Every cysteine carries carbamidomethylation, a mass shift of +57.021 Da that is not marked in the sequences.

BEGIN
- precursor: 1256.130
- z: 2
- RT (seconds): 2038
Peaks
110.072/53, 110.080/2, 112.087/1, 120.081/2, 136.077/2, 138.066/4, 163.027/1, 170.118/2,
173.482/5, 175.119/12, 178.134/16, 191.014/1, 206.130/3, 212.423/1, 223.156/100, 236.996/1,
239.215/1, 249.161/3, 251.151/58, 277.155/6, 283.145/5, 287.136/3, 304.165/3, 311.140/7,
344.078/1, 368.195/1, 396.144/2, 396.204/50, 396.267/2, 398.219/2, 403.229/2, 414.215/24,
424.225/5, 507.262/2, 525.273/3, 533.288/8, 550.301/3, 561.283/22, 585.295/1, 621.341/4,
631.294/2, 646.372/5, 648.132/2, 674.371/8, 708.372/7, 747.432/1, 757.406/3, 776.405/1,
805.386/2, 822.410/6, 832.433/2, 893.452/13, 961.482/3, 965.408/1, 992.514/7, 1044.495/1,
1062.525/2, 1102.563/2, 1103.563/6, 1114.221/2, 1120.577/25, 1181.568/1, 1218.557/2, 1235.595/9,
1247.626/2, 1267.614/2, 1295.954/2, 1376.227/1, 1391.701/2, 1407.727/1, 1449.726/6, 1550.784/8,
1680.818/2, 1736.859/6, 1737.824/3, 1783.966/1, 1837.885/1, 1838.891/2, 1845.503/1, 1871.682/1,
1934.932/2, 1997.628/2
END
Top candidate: HIYFITGETK[+86.0368]DQVANSAFVER
Probability correct: 0.90
Alternative assignments: none in contention
PTMs: hydroxyisobutyrylation on K10
Formula: C113H171N29O36
Bonds covered: 19 of 20
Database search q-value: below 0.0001
Protein's organism: Mus musculus
Neutral mass: 2510.245 Da
Annotation: [(110.072, "imm. H"), (112.087, "imm. R-17"), (120.081, "imm. F"), (136.077, "imm. Y"), (175.119, "y1"), (223.156, "a2"), (249.161, "int. IY-28"), (251.151, "b2"), (277.155, "int. IY"), (283.145, "int. YF-28"), (287.136, "y2-17"), (304.165, "y2"), (311.140, "int. YF"), (396.204, "b3-18"), (403.229, "y3"), (414.215, "b3"), (424.225, "int. IYF"), (525.273, "int. YFIT"), (533.288, "a4"), (550.301, "y4"), (561.283, "b4"), (621.341, "y5"), (646.372, "a5"), (674.371, "b5"), (708.372, "y6"), (757.406, "b6-18"), (805.386, "y7-17"), (822.410, "y7"), (832.433, "b7"), (893.452, "y8"), (961.482, "b8"), (992.514, "y9"), (1044.495, "b9-18"), (1062.525, "b9"), (1102.563, "y10-18"), (1103.563, "y10-17"), (1120.577, "y10"), (1218.557, "y11-17"), (1235.595, "y11"), (1247.626, "precursor-17(2+)"), (1391.701, "b11"), (1449.726, "y12"), (1550.784, "y13"), (1736.859, "y15"), (1837.885, "y16"), (1838.891, "y16 13C")]

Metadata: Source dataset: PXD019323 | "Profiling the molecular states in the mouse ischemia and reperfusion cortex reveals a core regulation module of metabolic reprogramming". The sample material stems from Mus musculus. The protease here was trypsin. Instrument: Q Exactive Plus (fragmentation by HCD).